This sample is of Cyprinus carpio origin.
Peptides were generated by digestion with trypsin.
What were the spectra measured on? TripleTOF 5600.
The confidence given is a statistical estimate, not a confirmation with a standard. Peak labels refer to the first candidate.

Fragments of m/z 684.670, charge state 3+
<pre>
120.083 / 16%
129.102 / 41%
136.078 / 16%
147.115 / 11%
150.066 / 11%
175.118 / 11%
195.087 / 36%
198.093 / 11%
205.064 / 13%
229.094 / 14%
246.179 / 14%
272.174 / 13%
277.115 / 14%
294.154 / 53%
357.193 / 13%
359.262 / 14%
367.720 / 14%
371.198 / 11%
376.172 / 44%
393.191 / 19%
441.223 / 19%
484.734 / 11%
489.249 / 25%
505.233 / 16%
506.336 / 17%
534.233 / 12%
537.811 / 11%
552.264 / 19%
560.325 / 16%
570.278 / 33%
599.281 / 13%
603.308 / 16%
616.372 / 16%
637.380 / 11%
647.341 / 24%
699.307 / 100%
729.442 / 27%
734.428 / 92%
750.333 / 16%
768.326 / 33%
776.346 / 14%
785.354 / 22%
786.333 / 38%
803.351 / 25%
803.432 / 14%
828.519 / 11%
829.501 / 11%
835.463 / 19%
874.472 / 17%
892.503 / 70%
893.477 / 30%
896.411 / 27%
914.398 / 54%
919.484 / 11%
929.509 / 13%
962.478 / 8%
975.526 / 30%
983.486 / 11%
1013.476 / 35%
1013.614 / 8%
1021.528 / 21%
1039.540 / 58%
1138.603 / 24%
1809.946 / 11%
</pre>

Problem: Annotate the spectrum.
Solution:
147.115,y1
246.179,y2
359.262,y3
506.336,y4
637.380,y5
734.428,y6
367.720,y6^2+
835.463,y7
892.503,y8
1039.540,y9
1138.603,y10
195.087,b2
294.154,b3
441.223,b4
570.278,b5
699.307,b6
786.333,b7
914.398,b8
1013.476,b9
129.102,y1-H2O
874.472,y8-H2O
1021.528,y9-H2O
552.264,b5-H2O
768.326,b7-H2O
205.064,int. M[+15.9949]G
376.172,int. PMF
505.233,int. VFEE
120.083,imm. F

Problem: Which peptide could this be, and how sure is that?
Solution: GHVFEESQVM[+15.9949]GTPMFIVK
Conf.: near certain, 99%